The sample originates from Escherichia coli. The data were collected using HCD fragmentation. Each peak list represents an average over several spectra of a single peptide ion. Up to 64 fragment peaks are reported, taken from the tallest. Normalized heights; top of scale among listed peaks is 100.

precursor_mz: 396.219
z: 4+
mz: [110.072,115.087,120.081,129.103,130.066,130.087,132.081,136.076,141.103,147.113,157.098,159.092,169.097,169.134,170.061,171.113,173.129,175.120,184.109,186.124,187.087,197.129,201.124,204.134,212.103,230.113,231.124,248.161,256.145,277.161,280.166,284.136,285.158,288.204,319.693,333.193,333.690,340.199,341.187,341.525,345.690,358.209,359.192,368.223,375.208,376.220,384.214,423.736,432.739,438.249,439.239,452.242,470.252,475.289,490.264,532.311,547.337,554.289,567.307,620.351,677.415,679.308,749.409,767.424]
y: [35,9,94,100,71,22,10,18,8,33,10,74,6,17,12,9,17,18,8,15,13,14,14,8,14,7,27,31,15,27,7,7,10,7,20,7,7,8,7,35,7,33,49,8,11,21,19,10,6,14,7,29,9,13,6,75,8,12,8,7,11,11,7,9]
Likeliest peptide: FGKHPVTPWGVQTK (0.99)
PTMs: none | Intensity explained: 69% | Source protein: Large ribosomal subunit protein uL2 (rplB, P60422) | Protein positions: 240-253 | Order not fixed by the main ion series: F1-K3
What each peak is: 147.11 (y1), 248.16 (y2), 376.22 (y3), 475.29 (y4), 532.31 (y5), 333.19 (b3), 470.25 (b4), 567.31 (b5), 333.69 (b6^2+), 767.42 (b7), 384.21 (b7^2+), 432.74 (b8^2+), 554.29 (b10^2+), 129.10 (y1-H2O), 130.09 (y1-NH3), 358.21 (y3-H2O), 359.19 (y3-NH3), 187.09 (b2-H2O), 452.24 (b4-H2O), 749.41 (b7-H2O), 375.21 (b7-H2O^2+), 423.74 (b8-H2O^2+), 157.10 (int(GV)), 169.13 (int(PV-CO)), 173.13 (int(VT-CO)), 186.12 (int(GK)), 197.13 (int(PV)), 201.12 (int(VT)), 212.10 (int(QT-H2O)), 230.11 (int(QT)), 256.15 (int(PW-CO)), 284.14 (int(PW)), 285.16 (int(GVQ)), 110.07 (immonium H), 120.08 (immonium F), 159.09 (immonium W)